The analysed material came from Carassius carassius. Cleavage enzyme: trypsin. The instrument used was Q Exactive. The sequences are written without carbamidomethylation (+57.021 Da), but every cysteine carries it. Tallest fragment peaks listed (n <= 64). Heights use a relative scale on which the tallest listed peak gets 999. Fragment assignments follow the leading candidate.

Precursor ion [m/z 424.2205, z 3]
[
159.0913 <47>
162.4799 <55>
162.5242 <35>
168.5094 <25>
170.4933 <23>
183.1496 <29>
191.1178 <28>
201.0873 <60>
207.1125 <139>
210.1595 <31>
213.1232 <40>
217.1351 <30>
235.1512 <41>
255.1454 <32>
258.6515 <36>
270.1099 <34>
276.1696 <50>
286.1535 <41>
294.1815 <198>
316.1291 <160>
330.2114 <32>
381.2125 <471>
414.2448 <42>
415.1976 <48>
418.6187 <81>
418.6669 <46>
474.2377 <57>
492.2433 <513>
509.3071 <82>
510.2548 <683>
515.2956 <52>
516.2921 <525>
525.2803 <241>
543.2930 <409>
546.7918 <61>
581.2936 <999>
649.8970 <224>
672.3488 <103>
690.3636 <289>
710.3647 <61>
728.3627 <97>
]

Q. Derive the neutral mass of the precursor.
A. 1269.640 Da, found by subtracting 1.00728 from the m/z and multiplying the difference by 3.

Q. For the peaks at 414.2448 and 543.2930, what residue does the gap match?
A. Gap 129.0482: glutamate (E), residue mass 129.0426.

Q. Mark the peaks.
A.
y(2) +FK	294.1815
y(3) +S	381.2125
y(4) +E	510.2548
y(5) +A	581.2936
y(6) +F	728.3627
b(3) +KVW	414.2448
b(4) +E	543.2930
b(5) +F	690.3636
y(2)-H2O	276.1696
y(4)-H2O	492.2433
b(2)-H2O	210.1595
b(4)-H2O	525.2803
b(5)-H2O	672.3488
a(4)	515.2956
int. AE	201.0873
int. VW	286.1535
int. WE	316.1291
int. VWE	415.1976
imm(W)	159.0913

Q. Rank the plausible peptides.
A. KVWEFAESFK - very strong

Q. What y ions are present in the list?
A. y2, y3, y4, y5 and y6.